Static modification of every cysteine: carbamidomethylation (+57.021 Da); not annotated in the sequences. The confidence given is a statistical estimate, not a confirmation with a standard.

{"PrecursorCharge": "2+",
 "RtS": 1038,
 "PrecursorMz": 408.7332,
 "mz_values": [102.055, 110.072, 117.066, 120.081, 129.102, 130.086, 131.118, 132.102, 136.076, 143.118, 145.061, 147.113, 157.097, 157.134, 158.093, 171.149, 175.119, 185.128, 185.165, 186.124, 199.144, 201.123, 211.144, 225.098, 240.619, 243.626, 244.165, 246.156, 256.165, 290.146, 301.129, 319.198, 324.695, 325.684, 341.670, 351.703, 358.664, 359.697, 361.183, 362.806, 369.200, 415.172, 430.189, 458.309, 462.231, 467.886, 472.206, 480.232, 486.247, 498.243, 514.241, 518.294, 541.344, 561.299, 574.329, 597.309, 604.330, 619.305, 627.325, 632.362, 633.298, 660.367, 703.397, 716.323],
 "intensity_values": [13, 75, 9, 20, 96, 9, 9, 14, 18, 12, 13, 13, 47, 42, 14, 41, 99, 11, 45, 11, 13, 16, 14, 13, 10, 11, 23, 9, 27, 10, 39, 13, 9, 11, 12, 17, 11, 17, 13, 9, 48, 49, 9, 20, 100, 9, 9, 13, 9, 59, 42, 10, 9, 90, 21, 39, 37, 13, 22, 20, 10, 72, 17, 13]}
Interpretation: GVVVTADR
Assignment confidence: firm, 99%
Mods: none
Precursor mass error: +2.1 ppm
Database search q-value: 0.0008
Observed mass: 815.452 Da
Stretches of unproven order: G1-V2
Annotation: a2 at 129.102; b2 at 157.097; y1-NH3 at 158.093; y1 at 175.119; b3 at 256.165; y2 at 290.146; y3 at 361.183; y4 at 462.231; y5 at 561.299; y6 at 660.367

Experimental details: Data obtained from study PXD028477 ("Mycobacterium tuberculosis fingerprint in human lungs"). Species listed for the study: Homo sapiens and Mycobacterium tuberculosis H37Rv. Recorded for this sample: material: exhaled breath condensate; extract: total protein, trypsin digest. Peptides were generated by digestion with trypsin. Instrument for these spectra: Q Exactive HF-X.